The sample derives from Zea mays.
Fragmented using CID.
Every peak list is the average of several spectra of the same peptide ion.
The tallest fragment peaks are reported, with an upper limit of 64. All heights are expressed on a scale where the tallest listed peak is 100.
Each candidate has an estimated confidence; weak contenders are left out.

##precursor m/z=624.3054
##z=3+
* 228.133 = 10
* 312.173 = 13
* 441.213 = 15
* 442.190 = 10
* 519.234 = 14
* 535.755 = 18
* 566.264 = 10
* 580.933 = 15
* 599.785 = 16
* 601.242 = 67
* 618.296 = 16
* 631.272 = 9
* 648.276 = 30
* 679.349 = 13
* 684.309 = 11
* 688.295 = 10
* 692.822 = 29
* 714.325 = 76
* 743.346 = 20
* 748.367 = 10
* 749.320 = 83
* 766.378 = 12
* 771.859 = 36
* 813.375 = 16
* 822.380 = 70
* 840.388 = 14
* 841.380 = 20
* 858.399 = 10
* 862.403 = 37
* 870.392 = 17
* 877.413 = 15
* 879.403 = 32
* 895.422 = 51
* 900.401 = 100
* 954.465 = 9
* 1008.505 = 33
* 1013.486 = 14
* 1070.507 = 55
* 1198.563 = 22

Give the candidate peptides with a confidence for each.
LNTGTWQGIWLC[Carbamidomethyl]EHR
Est. probability: 0.99

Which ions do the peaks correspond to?
900.40 y6, 714.33 y5, 822.38 y13++, 601.24 y4, 1070.51 y8, 771.86 y12++, 879.40 y14++, 692.82 y10++, 1198.56 y9, 743.35 y11++, 841.38 b8-NH3, 535.76 y8++, 870.39 y14-H2O++, 813.38 y13-H2O++, 618.30 parent-H2O+++, 599.79 y9++, 441.21 y3, 1013.49 y7, 840.39 b8-H2O, 312.17 y2, 684.31 y10-NH3++, 858.40 b8, 228.13 b2, 442.19 y6-NH3++